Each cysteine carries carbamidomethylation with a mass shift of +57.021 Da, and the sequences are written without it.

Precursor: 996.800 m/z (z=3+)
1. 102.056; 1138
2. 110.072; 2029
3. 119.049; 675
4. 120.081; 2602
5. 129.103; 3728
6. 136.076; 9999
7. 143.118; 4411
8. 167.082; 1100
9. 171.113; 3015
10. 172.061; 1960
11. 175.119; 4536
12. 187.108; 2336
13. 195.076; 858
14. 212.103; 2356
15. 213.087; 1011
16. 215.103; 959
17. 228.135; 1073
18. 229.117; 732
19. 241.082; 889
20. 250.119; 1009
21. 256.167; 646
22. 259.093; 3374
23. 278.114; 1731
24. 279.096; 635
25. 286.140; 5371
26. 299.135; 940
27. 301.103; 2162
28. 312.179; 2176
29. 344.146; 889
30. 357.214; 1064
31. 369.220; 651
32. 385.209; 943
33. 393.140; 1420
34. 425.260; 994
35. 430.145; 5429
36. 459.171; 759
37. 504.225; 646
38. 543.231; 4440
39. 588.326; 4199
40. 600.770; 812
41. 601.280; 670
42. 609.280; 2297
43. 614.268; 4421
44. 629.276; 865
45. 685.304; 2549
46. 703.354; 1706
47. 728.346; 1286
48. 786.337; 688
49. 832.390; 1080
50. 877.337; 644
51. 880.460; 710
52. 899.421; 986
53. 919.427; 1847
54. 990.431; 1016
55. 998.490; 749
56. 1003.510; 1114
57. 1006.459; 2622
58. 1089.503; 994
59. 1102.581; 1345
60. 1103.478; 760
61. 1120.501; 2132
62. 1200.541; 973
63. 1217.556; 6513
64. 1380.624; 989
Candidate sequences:
1. GLDVEDVKFVIN[Deamidated]YDYPNSSEDYIHR | 98%
Mods: deamidation on N12
Theoretical neutral mass: 2987.3825 Da
Intensity explained: 63%
Bonds covered: 18 of 24
From protein: Probable ATP-dependent RNA helicase DDX5 (DDX5, P17844)
Protein positions: 404-428
Stretches of unproven order: G1-L2, E5-D6, K8-F9, I11-D14
Peak annotations: 102.056 [E immonium], 110.072 [H immonium], 120.081 [F immonium], 136.076 [Y immonium], 143.118 [a2], 171.113 [b2], 175.119 [y1], 187.108 [DV-CO internal], 212.103 [PN internal], 215.103 [DV internal], 229.117 [LD internal], 279.096 [N[Deamidated]Y internal], 286.140 [b3], 299.135 [PNS internal], 312.179 [y2], 344.146 [DVE internal], 357.214 [a4], 385.209 [b4], 425.260 [y3], 459.171 [DVED internal], 588.326 [y4], 600.770 [y10-NH3++], 601.280 [a6], 609.280 [y10++], 629.276 [b6], 703.354 [y5], 728.346 [b7], 832.390 [y6], 919.427 [y7], 1003.510 [b9], 1006.459 [y8], 1102.581 [b10], 1103.478 [y9-NH3], 1120.501 [y9], 1217.556 [y10], 1380.624 [y11]

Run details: The sample originates from Homo sapiens. Recorded for this sample: material: peripheral blood mononuclear cells; treatment: untreated control; extract: nuclear proteins; method: Q Exactive LC-MS/MS. The digest was prepared with trypsin. Ions fragmented via HCD.